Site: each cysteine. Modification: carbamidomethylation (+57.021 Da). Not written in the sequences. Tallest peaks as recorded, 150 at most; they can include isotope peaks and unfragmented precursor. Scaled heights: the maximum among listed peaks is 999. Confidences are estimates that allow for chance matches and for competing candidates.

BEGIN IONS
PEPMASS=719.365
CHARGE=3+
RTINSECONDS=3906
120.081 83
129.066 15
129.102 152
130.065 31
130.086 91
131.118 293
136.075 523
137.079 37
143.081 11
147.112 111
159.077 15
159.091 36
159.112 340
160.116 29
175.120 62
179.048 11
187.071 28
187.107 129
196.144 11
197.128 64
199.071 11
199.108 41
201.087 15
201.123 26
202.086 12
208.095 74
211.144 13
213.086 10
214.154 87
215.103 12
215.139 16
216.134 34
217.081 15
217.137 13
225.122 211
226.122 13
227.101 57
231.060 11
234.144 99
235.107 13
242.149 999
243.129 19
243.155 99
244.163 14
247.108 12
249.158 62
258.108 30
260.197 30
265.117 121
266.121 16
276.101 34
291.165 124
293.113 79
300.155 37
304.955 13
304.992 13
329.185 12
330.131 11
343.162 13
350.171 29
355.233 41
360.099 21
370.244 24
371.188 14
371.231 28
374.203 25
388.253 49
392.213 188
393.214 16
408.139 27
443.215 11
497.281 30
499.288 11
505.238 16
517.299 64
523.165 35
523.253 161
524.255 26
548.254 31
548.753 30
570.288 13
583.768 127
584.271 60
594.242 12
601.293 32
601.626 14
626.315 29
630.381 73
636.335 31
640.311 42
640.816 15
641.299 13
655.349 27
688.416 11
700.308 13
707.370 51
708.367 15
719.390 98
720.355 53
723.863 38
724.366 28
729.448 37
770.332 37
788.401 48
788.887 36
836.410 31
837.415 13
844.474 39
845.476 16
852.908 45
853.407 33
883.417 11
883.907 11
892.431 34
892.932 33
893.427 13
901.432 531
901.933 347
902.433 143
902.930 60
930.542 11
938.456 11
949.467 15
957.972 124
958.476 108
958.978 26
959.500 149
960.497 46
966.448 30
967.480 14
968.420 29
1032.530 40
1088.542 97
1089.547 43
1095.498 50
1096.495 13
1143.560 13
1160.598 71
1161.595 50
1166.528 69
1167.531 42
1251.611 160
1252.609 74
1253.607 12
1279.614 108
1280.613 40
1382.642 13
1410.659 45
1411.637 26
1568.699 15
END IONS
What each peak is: 147.112: y1, 234.144: y2, 291.165: y3, 392.213: y4, 523.253: y5, 636.335: y6, 707.370: y7, 836.410: y8, 1032.530: y10, 723.863: y13^2+, 852.908: y15^2+, 901.432: y16^2+, 601.293: y16^3+, 957.972: y17^2+, 242.149: b2, 355.233: b3, 129.102: y1-H2O, 130.086: y1-NH3, 216.134: y2-H2O, 374.203: y4-H2O, 505.238: y5-H2O, 1143.560: y11-H2O, 892.431: y16-H2O^2+, 949.467: y17-NH3^2+, 225.122: b2-NH3, 214.154: a2, 159.077: internal TG, 197.128: internal PV, 199.108: internal PE-CO, 201.087: internal EA, 211.144: internal IP, 227.101: internal PE, 300.155: internal VEA, 770.332: internal PEEERE, 217.137: y2-H2O iso1, 393.214: y4 iso1, 524.255: y5 iso1, 601.626: y16^3+ iso1, 708.367: y7 iso1, 724.366: y13^2+ iso1, 837.415: y8 iso1, 853.407: y15^2+ iso1, 892.932: y16-H2O^2+ iso1, 893.427: y16-H2O^2+ iso2, 901.933: y16^2+ iso1, 902.433: y16^2+ iso2, 902.930: y16^2+ iso3, 958.476: y17^2+ iso1, 958.978: y17^2+ iso2
Candidates, best first:
1. LQIPEEEREPVEAIMTGSK: 99%
Mods: none; Intensity explained: 48%; Bond coverage: 13 of 18; From protein: Protein regulator of cytokinesis 1 (Prc1, Q99K43); Location: 250-268; Observed mass: 2155.073 Da

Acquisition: The sample analysed here came from Mus musculus. Recorded for this sample: material: male germ cells; fraction: fraction 1. Digestion protease: trypsin. MS/MS on Q Exactive HF, fragmentation by HCD.